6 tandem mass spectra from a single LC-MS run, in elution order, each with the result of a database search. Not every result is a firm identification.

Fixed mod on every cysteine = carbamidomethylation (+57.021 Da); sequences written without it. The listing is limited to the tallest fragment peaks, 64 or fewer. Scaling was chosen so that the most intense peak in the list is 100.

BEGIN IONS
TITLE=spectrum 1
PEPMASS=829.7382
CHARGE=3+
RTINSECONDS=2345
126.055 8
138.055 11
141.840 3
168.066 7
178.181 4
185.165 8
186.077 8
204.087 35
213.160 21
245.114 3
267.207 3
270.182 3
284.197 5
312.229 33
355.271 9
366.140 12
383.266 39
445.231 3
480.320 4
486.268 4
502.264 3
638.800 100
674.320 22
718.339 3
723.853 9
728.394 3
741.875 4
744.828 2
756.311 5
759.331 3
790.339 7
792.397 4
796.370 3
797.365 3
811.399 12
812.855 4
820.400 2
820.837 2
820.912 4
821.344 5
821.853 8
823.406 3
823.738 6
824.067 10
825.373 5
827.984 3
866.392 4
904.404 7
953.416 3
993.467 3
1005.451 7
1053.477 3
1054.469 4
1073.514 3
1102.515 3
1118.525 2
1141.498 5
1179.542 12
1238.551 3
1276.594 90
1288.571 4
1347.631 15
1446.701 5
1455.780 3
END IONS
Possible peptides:
- IISAHGCKVDNSSLTGESEPQ[Deamidated]TR [70%]
Ion assignments:
1005.451 → y9
904.404 → y8
820.912 → b16 2+
792.397 → b15 2+
741.875 → b14 2+
502.264 → y4
993.467 → b19 2+
718.339 → y6

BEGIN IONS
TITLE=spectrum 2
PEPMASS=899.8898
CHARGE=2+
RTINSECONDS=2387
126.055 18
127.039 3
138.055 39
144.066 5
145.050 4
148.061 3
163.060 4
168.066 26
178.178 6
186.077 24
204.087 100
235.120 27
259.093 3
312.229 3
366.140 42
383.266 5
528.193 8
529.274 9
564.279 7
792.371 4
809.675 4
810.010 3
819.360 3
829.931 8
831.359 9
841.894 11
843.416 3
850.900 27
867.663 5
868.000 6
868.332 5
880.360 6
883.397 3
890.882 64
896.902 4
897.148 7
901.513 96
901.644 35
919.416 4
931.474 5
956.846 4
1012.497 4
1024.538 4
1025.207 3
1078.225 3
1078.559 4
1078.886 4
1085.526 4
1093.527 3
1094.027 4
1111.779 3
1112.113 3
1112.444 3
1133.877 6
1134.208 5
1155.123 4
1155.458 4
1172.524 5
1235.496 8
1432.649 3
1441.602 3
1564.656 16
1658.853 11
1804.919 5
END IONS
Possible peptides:
- HPSELPEEPSS[Phospho]PQER [25%]
- HPSELPEEPS[Phospho]SPQER [15%]
The fragments leave the site open.
Ion assignments (top candidate):
890.882 → precursor-H2O 2+
850.900 → precursor-H3PO4 2+
235.120 → b2
1564.656 → y13
529.274 → y4
831.359 → y14 2+
1235.496 → y10
564.279 → b5
880.360 → y7
1172.524 → b11-H3PO4
919.416 → b8

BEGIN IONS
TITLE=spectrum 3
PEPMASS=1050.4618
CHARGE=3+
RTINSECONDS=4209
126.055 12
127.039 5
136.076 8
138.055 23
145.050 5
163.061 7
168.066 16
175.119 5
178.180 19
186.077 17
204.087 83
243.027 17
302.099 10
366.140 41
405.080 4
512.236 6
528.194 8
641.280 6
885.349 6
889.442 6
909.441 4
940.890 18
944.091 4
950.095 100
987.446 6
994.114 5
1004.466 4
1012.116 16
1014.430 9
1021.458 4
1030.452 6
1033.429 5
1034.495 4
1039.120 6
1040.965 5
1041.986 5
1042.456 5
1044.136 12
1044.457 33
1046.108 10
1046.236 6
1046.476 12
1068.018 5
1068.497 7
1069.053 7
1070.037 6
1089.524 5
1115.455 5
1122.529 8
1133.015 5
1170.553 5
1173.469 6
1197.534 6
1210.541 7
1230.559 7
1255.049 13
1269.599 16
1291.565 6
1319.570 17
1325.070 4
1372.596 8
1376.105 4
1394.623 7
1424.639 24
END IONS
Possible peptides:
- DGEPIEN[Deamidated]EEEDDEKHIFSDDSSELTIR [90%]
Calculated monoisotopic mass: 3148.3480 Da | Cleavages seen: 12 of 26 | Order not fixed by the main ion series: G2-E3, E10-I16, S18-D19, D20-I26
Ion assignments:
950.095 → y24 3+
1044.457 → precursor-H2O 3+
1424.639 → y24 2+
940.890 → b16 2+
1319.570 → y22 2+
1269.599 → y11
1012.116 → y26 3+
1255.049 → y21 2+
302.099 → b3
1014.430 → b17 2+
1122.529 → y10
1068.497 → y18 2+
1197.534 → y20 2+
512.236 → b5
885.349 → b8
641.280 → b6
1115.455 → b19 2+
1133.015 → y19 2+
175.119 → y1
1376.105 → y23 2+

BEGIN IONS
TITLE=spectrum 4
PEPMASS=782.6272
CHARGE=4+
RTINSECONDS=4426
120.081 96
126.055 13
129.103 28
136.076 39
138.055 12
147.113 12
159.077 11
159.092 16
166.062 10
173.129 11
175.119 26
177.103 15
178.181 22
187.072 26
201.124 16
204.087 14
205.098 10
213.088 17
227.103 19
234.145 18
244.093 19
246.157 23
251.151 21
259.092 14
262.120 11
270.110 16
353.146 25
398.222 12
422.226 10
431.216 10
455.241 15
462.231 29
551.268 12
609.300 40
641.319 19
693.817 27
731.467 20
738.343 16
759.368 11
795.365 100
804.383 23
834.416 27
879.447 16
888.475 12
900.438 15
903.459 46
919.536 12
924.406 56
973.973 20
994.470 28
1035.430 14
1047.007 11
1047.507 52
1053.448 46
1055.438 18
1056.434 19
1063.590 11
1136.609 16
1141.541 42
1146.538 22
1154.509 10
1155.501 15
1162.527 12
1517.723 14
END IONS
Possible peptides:
- KGDVVHCWYTGTLPDGTVFDTNIQ[Deamidated]TSSK [85%]
Calculated monoisotopic mass: 3126.4604 Da | Cleavages seen: 8 of 27 | Order not fixed by the main ion series: K1-L13, P14-V18, T21-I23, T25-S26
Ion assignments:
120.081 → immonium F
1141.541 → y10
136.076 → immonium Y
129.103 → y1-H2O
994.470 → y9
693.817 → b12-H2O 2+
234.145 → y2
159.092 → immonium W
879.447 → y8
270.110 → PDG internal
1517.723 → b13
551.268 → y5
147.113 → y1
759.368 → b13 2+
431.216 → y8-H2O 2+
422.226 → y4

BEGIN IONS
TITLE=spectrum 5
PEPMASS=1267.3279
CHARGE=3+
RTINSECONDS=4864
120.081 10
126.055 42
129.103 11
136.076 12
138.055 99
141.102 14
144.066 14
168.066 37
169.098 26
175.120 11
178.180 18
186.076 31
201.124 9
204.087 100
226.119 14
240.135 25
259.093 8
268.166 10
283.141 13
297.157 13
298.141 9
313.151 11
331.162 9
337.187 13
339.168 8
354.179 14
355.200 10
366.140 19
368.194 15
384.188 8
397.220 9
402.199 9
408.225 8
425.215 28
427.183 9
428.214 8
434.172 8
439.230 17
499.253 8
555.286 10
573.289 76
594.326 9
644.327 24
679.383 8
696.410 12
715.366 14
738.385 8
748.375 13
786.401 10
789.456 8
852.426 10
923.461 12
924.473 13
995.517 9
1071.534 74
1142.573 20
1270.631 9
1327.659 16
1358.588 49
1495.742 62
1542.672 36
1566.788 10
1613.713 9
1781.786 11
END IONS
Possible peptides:
- APEPKPEFHVHEPGKLQFEVQKVDRPVDTSETK isolated at M+1 [25%]
- SHGGPALSREGSGRWGTGSSILSALQDLFSVTWLNR [10%]
More than one peptide fits the precursor and some of the fragments.
Ion assignments (top candidate):
1495.742 → b13
169.098 → b2
141.102 → a2
283.141 → y5 2+
748.375 → b13 2+
129.103 → y1-H2O
120.081 → immonium F
298.141 → b3

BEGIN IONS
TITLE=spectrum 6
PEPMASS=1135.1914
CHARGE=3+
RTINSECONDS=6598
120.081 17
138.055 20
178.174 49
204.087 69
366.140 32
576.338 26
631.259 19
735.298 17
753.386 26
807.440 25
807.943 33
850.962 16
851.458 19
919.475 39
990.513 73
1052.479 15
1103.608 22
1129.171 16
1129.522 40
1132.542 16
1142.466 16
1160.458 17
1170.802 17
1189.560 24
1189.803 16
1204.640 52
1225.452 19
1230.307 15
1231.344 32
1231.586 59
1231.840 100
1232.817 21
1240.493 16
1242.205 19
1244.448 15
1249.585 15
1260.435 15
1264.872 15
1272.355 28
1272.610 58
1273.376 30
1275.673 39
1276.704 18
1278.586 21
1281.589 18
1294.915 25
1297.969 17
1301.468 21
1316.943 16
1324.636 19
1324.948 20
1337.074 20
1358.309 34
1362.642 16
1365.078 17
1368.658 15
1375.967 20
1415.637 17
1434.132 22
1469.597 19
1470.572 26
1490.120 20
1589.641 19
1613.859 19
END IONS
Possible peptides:
- HLS[Phospho]NVSSTGS[Phospho]IDMVDSPQLATLADEVSASLAK [20%]
- HLS[Phospho]NVSS[Phospho]TGSIDMVDSPQLATLADEVSASLAK [20%]
- HLS[Phospho]NVS[Phospho]STGSIDMVDSPQLATLADEVSASLAK [20%]
- HLS[Phospho]NVSSTGSIDMVDS[Phospho]PQLATLADEVSASLAK [10%]
The fragments leave the site open.
Ion assignments (top candidate):
990.513 → y10
1204.640 → y12
1129.522 → precursor-NH3 3+
919.475 → y9
1275.673 → y13
807.943 → y16 2+ M+1
576.338 → y6
807.440 → y16 2+
1103.608 → y11
631.259 → b5
1225.452 → b11-H2O
1613.859 → y16
851.458 → y17 2+ M+1
1365.078 → b25 2+
1142.466 → b21-NH3 2+
850.962 → y17 2+
1129.171 → precursor-H2O 3+
1249.585 → y24 2+

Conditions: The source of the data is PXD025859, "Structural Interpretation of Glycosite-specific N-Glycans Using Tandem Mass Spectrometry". The study develops StrucGP, an algorithm for interpreting site-specific N-glycan structures on intact glycopeptides from tandem mass spectra. Intact glycopeptides from mouse brain, Drosophila cells and a mixture of four standard glycoproteins were analysed, using different combinations of desalting and enrichment columns and exoglycosidase digestions (sialidase, fucosidase, hexosaminidase, galactosidase) to validate the structure assignments. Recorded for this sample: organism: Mus musculus; material: brain; treatment: sialidase. The digesting enzyme was trypsin. The measurements used Orbitrap Fusion Lumos as the mass spectrometer and HCD for fragmentation.